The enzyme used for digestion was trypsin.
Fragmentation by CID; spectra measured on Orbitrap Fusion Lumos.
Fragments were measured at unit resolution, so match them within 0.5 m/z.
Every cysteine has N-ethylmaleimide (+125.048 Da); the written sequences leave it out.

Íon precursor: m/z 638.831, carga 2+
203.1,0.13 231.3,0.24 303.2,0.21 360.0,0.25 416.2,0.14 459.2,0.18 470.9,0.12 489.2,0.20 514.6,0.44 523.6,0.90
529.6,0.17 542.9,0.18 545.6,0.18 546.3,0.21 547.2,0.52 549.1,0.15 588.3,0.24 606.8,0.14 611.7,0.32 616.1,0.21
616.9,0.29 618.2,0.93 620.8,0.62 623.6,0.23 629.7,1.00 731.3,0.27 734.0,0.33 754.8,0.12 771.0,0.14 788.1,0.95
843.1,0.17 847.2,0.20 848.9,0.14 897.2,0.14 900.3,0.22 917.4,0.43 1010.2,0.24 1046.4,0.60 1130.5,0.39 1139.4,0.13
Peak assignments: 203.1 a2; 303.2 y2; 360.0 b3; 416.2 y3; 459.2 y8 2+; 470.9 b4-H2O; 489.2 b4; 523.6 y9 2+; 546.3 b5; 547.2 y4; 588.3 y10 2+; 618.2 y5; 629.7 precursor-H2O 2+; 731.3 y6; 788.1 y7; 917.4 y8; 1046.4 y9; 1130.5 b10
ID: TEEEGLAMIRK 0.99
Chemical formula: C53H93N15O19S
Intensity explained: 61%
Backbone bonds with an ion: 10 of 10
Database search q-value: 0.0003
Observed mass: 1275.647 Da
Order not fixed by the main ion series: none